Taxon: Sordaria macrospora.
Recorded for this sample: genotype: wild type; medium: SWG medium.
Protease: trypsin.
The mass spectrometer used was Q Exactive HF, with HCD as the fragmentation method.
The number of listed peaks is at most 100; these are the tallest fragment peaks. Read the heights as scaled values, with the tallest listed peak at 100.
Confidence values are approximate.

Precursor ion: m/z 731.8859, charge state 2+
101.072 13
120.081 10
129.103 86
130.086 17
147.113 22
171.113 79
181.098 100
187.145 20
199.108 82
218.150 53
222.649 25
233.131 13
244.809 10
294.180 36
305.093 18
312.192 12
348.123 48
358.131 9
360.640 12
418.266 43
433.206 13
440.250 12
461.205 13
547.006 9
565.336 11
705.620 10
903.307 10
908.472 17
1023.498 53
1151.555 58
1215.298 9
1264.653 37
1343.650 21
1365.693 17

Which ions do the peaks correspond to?
y1 147.11, y2 218.15, y4 418.27, y5 565.34, y11 1264.65, y12 1365.69, b2 199.11, b3 312.19, b4 440.25, y1-H2O 129.10, y1-NH3 130.09, b2-H2O 181.10, b3-H2O 294.18, a2 171.11, imm(Q) 101.07, imm(F) 120.08

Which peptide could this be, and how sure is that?
  PTLQDNQTFSLAK (secure, 99%)

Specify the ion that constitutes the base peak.
That's b2-H2O at m/z 181.098, in other words the first 2 residues (PT), charge 1+ after loss of water.